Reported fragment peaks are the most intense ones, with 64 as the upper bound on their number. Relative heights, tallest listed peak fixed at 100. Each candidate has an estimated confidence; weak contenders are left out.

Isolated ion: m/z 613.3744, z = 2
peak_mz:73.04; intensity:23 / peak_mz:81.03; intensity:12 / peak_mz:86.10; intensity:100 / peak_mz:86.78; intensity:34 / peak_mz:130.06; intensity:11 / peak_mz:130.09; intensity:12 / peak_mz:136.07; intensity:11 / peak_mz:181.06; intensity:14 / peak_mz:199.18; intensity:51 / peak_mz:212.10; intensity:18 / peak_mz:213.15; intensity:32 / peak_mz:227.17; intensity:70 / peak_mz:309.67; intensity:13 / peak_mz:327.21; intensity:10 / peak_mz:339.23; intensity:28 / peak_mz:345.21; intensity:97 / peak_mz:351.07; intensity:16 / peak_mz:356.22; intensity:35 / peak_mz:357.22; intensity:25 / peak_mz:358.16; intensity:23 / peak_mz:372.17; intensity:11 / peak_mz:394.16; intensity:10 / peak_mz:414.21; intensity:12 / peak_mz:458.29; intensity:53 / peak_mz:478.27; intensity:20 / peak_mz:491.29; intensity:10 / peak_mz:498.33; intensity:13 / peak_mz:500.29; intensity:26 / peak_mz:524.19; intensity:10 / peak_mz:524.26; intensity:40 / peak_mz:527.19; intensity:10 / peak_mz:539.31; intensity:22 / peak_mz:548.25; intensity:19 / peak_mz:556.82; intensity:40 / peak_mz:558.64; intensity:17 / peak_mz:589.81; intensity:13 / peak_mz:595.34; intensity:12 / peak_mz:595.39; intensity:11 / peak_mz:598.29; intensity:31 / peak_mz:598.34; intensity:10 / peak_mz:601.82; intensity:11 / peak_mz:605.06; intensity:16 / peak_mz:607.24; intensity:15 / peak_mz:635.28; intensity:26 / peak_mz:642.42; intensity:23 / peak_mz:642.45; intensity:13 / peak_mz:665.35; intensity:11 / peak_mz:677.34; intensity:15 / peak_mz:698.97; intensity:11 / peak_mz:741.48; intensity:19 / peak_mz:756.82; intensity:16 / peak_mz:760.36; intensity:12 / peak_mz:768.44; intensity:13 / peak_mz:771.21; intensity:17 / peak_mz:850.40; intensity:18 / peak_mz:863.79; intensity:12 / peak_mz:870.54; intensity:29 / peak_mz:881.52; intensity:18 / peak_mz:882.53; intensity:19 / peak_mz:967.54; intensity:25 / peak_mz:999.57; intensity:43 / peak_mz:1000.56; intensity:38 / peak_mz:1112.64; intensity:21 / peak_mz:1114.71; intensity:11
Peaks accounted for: 345.21 = y3; 458.29 = y4; 642.42 = y6; 741.48 = y7; 870.54 = y8; 999.57 = y9; 500.29 = y9^2+; 1112.64 = y10; 556.82 = y10^2+; 227.17 = b2; 356.22 = b3; 768.44 = b7; 881.52 = b8; 130.09 = y1-NH3; 327.21 = y3-H2O; 491.29 = y9-H2O^2+; 199.18 = a2; 86.10 = Imm-L/I; 882.53 = b8 isotope
Hits:
1) ILEEVALIPTK (near certain)
PTMs: none | Chemical formula: C57H100N12O17 | Calculated mass: 1224.7329 Da | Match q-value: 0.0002 | Protein: 40S ribosomal protein S17-4 (L484_027227, W9S189) | Neutral mass: 1224.734 Da | Order taken from the database: A6-L7, P9-K11

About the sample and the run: Species of origin: Morus alba. Sample details: material: suspension culture cells; extract: total protein, phenol extraction, tryptic digest; time: 24 h. The protease used was trypsin. MS instrument: 6550 iFunnel Q-TOF LC/MS | fragmentation: CID.